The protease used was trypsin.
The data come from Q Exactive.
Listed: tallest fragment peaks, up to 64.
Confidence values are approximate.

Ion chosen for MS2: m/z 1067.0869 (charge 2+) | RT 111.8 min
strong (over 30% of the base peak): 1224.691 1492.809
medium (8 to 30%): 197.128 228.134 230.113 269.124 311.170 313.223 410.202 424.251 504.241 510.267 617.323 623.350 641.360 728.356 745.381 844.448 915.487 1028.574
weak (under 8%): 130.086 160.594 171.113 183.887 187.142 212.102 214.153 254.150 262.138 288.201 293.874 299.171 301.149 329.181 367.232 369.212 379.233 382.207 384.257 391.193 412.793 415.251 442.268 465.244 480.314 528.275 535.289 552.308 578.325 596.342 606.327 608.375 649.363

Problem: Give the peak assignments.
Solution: 262.14 is y2 +DK; 504.24 is y4 +NQ; 617.32 is y5 +I; 745.38 is y6 +Q; 844.45 is y7 +V; 915.49 is y8 +A; 1028.57 is y9 +L; 1224.69 is y11 +PV; 1492.81 is y14 +PGN; 171.11 is b2 +LG; 228.13 is b3 +G; 442.27 is b5 +LT; 641.36 is b7 +QA; 130.09 is y1-NH3; 728.36 is y6-NH3; 424.25 is b5-H2O; 552.31 is b6-H2O; 623.35 is b7-H2O; 197.13 is internal PV; 212.10 is internal NP; 230.11 is internal TQ; 269.12 is internal PGN; 299.17 is internal AVQ; 301.15 is internal TQA; 311.17 is internal NPV; 329.18 is internal GGLT; 465.24 is internal PGNPV; 480.31 is internal PVLAV; 578.33 is internal PGNPVL; 608.38 is internal PVLAVQ

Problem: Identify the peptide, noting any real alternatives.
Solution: LGGLTQAPGNPVLAVQINQDK
Match probability: 95%

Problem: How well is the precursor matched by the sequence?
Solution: Theory gives m/z 1067.0868; the error is then +0.1 ppm.

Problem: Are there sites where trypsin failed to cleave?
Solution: There are none.

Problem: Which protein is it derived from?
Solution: Splicing factor U2AF 65 kDa subunit (U2AF2, P26368), residues 175 to 195.

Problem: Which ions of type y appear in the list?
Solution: y2, y4, y5, y6, y7, y8, y9, y11 and y14.